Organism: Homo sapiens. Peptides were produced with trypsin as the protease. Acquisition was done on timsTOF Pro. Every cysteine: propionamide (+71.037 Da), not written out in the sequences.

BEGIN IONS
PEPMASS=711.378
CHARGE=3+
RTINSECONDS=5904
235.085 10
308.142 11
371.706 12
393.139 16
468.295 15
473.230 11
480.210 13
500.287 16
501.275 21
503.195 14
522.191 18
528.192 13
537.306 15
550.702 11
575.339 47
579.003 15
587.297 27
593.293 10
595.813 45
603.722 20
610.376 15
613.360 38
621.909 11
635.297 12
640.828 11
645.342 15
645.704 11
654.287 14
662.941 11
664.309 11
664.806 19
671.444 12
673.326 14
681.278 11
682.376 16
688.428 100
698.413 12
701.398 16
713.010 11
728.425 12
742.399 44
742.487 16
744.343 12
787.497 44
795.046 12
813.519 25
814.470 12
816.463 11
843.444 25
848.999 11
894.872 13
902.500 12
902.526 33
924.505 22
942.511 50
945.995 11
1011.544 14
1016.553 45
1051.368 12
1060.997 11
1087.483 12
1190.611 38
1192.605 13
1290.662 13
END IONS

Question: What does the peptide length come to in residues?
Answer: Length: 18 residues.

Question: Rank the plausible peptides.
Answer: IEKELETVCNDVLSLLDK
Assignment confidence: 99%
Alternatives: n/a

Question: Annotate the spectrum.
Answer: 371.706 [b6 2+], 473.230 [internal ELET], 503.195 [internal VCND], 575.339 [y5], 587.297 [y10-NH3 2+], 595.813 [y10 2+], 613.360 [b5], 645.342 [y11 2+], 664.309 [b11-H2O 2+], 664.806 [b11-NH3 2+], 673.326 [b11 2+], 688.428 [y6], 742.399 [b6], 787.497 [y7], 843.444 [b7], 902.526 [y8], 924.505 [b8-H2O], 942.511 [b8], 1016.553 [y9], 1190.611 [y10]

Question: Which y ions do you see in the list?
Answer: y5, y6, y7, y8, y9, y10 and y11.

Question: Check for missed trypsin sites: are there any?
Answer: 1, on the C-terminal side of K3.

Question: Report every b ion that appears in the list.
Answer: b5, b6, b7, b8 and b11.